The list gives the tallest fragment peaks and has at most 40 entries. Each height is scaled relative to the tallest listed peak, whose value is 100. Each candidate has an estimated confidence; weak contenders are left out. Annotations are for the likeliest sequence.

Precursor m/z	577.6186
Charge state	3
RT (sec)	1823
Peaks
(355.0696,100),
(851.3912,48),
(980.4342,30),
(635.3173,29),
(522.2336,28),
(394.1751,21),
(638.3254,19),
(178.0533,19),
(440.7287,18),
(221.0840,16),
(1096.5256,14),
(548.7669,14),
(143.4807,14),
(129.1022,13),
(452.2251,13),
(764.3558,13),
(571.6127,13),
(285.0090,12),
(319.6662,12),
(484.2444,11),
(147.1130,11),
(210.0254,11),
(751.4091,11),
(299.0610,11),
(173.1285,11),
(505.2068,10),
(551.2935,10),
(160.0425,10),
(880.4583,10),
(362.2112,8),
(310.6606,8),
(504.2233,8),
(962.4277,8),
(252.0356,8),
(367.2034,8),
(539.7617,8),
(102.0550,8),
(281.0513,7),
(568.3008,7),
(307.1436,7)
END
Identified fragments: {"y1": 147.11, "y2": 307.14, "y3": 394.18, "y4": 522.23, "y5": 635.32, "y6": 764.36, "y7": 851.39, "y8": 980.43, "b4": 452.23, "b5": 551.29, "b6": 638.33, "b6 2+": 319.67, "b7": 751.41, "b8": 880.46, "b8 2+": 440.73, "b9 2+": 484.24, "b10": 1096.53, "b10 2+": 548.77, "y1-H2O": 129.10, "y4-H2O": 504.22, "y4-NH3": 505.21, "y8-H2O": 962.43, "b6-H2O 2+": 310.66, "b7-H2O 2+": 367.20, "b10-H2O 2+": 539.76, "parent-H2O 3+": 571.61, "Imm-E": 102.06}
Call: KGEHVSIESEIQSC[Carbamidomethyl]K, probability 0.99
Chemical formula: C71H119N21O27S; Calculated monoisotopic mass: 1729.8305 Da; Mass error: +2.0 ppm; Bond coverage: 11 of 14; Specificity: one end was not made by the enzyme; Stretches of unproven order: K1-H4

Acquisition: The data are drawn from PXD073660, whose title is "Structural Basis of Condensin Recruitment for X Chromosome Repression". Origin (species): Caenorhabditis elegans. Sample details: treatment: BS3 cross-linking; dose: 0.5 mM BS3; extract: in-gel trypsin digest of cross-linked bands. Protease for the digest: trypsin. Instrument for these spectra: Orbitrap Ascend.